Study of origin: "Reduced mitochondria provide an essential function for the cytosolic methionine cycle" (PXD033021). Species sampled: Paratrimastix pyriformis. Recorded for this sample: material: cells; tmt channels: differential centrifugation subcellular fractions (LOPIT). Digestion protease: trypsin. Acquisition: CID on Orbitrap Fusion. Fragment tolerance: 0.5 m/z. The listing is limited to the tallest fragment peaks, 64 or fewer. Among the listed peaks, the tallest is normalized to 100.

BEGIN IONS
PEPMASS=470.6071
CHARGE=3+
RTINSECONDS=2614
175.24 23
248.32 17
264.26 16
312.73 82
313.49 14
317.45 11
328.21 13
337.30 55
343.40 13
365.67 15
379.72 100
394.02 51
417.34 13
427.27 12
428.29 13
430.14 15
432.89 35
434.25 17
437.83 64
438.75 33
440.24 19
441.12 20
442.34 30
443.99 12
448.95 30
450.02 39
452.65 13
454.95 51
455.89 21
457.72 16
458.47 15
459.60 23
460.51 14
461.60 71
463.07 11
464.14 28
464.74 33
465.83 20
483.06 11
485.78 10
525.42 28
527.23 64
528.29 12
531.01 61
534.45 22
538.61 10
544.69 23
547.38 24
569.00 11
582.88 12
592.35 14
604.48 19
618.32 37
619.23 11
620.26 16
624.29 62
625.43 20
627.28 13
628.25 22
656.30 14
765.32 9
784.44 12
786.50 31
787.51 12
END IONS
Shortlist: {"(+229.16)-REASIPPSPAR": "99%"}
Modifications: a TMT 6/10/11-plex tag on the N-terminus
Monoisotopic mass: 1408.7990 Da
Precursor mass error: +0.4 ppm
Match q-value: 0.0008
Source protein: PH domain-containing protein (PAPYR_4931, A0ABQ8UIS6)
Protein positions: 213-223
Neutral mass: 1408.799 Da
Marked peaks: {"175.24": "y1", "430.14": "y4", "527.23": "y5", "264.26": "y5^2", "624.29": "y6", "312.73": "y6^2", "337.30": "b4^2", "786.50": "b5", "394.02": "b5^2", "442.34": "b6^2", "534.45": "b8^2", "582.88": "b9^2", "618.32": "b10^2", "656.30": "b4-NH3", "464.74": "parent-H2O^3", "528.29": "y5 isotope", "625.43": "y6 isotope", "787.51": "b5 isotope"}